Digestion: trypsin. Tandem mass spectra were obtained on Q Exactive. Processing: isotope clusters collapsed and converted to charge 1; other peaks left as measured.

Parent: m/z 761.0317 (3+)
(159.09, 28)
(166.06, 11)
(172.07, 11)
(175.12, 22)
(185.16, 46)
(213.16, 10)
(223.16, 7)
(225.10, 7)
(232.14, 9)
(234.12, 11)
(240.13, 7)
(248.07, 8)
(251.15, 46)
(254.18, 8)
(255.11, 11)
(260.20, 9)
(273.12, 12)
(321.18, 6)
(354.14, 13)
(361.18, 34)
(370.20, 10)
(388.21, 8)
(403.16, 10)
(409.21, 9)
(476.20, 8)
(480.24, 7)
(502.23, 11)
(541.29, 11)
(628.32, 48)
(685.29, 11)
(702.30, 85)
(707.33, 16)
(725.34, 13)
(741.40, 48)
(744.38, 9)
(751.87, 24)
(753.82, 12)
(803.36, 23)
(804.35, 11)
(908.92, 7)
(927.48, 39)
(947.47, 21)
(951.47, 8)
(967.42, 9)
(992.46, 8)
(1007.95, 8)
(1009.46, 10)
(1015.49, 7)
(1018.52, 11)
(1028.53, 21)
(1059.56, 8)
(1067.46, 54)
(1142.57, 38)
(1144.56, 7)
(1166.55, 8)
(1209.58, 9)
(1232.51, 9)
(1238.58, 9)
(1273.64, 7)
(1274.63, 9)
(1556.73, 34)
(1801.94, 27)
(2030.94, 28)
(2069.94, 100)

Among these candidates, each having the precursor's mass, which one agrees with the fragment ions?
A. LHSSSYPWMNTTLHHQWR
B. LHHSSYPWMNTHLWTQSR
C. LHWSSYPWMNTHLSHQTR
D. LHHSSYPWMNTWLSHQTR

D, namely LHHSSYPWMNTWLSHQTR.

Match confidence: very high
Fragment matches:
628.32,y5
741.40,y6
251.15,b2
927.48,y7
1142.57,y9
1556.73,y12
2030.94,y16
159.09,imm(W)
175.12,y1
1028.53,y8
707.33,b6-H2O
725.34,b6
541.29,y4
370.20,b3-H2O
388.21,b3
223.16,a2